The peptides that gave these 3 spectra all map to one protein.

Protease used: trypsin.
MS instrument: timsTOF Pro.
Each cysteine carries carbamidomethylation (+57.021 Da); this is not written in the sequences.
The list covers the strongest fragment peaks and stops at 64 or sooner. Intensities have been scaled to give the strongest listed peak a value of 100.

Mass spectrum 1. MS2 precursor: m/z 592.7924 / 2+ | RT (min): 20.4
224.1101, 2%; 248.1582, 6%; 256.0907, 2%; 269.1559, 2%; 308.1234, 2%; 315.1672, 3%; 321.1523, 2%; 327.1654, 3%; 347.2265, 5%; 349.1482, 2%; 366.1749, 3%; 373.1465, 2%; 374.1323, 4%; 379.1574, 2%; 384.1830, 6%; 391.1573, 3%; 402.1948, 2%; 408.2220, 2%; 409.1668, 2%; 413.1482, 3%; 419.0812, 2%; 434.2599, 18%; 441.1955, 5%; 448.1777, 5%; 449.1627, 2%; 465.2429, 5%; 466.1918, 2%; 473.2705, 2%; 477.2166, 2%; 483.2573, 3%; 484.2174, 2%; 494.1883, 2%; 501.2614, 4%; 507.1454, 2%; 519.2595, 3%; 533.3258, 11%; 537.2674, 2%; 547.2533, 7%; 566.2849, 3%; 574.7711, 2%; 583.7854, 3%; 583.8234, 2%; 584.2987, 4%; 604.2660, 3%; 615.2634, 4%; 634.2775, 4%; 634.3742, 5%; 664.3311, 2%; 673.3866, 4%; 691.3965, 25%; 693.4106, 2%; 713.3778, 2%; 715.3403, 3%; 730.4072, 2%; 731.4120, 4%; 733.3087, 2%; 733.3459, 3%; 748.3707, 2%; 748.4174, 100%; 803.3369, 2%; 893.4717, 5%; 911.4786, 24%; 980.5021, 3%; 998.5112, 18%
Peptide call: GESYGGTVSVTK - 99%
Marked peaks: {"y2": 248.1582, "b3-H2O": 256.0907, "SYG internal": 308.1234, "GGTV internal": 315.1672, "y3": 347.2265, "YGGT internal": 379.1574, "y4": 434.2599, "a5": 466.1918, "b5": 494.1883, "y5": 533.3258, "precursor-H2O++": 583.7854, "y6": 634.3742, "y7-H2O": 673.3866, "y7": 691.3965, "y8-H2O": 730.4072, "b8-H2O": 733.3087, "y8": 748.4174, "y9-H2O": 893.4717, "y9": 911.4786, "y10-H2O": 980.5021, "y10": 998.5112}

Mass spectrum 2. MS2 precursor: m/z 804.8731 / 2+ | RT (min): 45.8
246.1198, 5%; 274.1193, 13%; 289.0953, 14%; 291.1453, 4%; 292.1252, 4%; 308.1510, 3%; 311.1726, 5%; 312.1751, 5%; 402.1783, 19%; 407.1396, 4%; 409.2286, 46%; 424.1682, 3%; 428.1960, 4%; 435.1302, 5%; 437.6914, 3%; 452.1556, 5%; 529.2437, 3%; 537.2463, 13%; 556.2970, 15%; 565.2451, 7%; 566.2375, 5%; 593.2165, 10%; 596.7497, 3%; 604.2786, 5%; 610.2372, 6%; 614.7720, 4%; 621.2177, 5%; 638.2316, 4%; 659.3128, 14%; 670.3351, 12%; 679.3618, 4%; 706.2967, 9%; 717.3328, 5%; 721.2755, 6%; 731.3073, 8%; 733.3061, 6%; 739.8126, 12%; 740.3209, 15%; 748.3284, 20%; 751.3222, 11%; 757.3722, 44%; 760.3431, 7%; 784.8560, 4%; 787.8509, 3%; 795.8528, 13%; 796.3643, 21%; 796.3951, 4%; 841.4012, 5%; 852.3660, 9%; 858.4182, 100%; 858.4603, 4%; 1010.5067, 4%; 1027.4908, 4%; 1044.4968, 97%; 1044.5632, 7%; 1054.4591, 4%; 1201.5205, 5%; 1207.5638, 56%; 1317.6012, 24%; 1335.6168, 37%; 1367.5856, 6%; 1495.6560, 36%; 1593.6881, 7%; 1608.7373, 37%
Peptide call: ICQYWTSNFPHR - 99%
Marked peaks: {"b2": 274.1193, "CQ internal": 289.0953, "y2": 312.1751, "b3": 402.1783, "y3": 409.2286, "CQY internal": 452.1556, "a4": 537.2463, "y4": 556.2970, "b4": 565.2451, "y9++": 604.2786, "y10-H2O++": 659.3128, "y5": 670.3351, "b5-H2O": 733.3061, "y11-NH3++": 739.8126, "y11-NH3++ isotope": 740.3209, "y11++": 748.3284, "b5": 751.3222, "y6": 757.3722, "precursor-NH3++": 796.3643, "y7-NH3": 841.4012, "b6": 852.3660, "y7": 858.4182, "y8": 1044.4968, "y9": 1207.5638, "y10-H2O": 1317.6012, "y10": 1335.6168, "y11": 1495.6560, "precursor": 1608.7373}

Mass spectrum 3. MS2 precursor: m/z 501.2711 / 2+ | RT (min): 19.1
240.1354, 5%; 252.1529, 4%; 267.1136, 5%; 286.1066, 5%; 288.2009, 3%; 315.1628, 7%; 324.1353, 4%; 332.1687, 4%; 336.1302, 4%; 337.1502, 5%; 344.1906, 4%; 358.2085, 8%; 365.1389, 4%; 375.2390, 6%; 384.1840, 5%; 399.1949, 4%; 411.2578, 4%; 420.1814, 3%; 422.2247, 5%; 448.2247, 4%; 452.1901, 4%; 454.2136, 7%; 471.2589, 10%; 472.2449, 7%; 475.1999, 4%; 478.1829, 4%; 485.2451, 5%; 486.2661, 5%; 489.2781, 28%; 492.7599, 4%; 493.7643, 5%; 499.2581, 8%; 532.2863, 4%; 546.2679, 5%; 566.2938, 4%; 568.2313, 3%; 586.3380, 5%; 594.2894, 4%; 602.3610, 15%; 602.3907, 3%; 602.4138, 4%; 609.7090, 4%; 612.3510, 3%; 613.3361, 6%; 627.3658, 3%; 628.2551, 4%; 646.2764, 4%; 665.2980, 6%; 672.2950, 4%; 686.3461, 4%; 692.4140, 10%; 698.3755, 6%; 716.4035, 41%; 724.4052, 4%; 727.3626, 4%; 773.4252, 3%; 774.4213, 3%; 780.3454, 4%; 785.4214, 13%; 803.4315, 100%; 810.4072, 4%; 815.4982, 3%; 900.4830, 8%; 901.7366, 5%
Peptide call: TPSNINSLR - 99%
Marked peaks: {"y2": 288.2009, "y3-NH3": 358.2085, "y3": 375.2390, "y4-H2O": 471.2589, "y4-NH3": 472.2449, "y4": 489.2781, "precursor-NH3++": 492.7599, "y5": 602.3610, "y6": 716.4035, "y7-H2O": 785.4214, "y7": 803.4315, "b8-NH3": 810.4072, "y8": 900.4830}

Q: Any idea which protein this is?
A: Prothrombin (LOC113051457, A0A6P6KH95, Carassius auratus).

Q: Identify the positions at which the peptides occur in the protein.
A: TPSNINSLR (96-104), GESYGGTVSVTK (118-129), ICQYWTSNFPHR (133-144).

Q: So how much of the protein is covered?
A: Out of 622 residues, 33; that is 5%.